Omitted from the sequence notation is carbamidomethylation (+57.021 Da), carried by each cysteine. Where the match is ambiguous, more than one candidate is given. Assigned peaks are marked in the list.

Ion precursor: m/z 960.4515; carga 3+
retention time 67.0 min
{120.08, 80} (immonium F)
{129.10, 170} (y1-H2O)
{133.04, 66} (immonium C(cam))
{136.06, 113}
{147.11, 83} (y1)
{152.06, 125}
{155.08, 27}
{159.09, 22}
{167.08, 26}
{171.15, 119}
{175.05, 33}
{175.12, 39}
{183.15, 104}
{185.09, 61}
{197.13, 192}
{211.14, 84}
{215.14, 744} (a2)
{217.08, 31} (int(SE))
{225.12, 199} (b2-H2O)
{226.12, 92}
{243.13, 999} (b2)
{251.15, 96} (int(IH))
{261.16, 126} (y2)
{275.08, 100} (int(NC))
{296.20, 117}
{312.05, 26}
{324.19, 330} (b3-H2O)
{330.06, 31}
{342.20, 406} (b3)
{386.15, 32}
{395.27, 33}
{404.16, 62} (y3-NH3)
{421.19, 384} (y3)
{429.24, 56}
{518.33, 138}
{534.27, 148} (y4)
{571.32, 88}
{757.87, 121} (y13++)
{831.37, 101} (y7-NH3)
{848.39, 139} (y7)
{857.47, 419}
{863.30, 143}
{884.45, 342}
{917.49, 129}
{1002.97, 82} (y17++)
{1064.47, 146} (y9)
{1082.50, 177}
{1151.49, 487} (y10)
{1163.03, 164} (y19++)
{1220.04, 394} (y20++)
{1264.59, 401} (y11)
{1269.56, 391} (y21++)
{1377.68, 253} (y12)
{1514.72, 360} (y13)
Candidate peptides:
#1 ELVVNCCTEFIHLISSEANEICNK, near certain
Formula: C121H195N33O42S3
Error: +0.9 ppm
Matched intensity: 72%
Bond coverage: 15 of 23
Protein match: Protein Dr1 (DR1, Q01658)
Residues: 37-60
Precursor neutral mass: 2878.333 Da
Order not shown by the fragments: E1-L2, T8-I11, S16-E17, A18-E20

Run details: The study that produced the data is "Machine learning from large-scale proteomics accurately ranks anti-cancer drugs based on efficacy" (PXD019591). Sample organism: Homo sapiens. The sample: material: cancer cell line. The protease used was trypsin. Which instrument? Q Exactive Plus.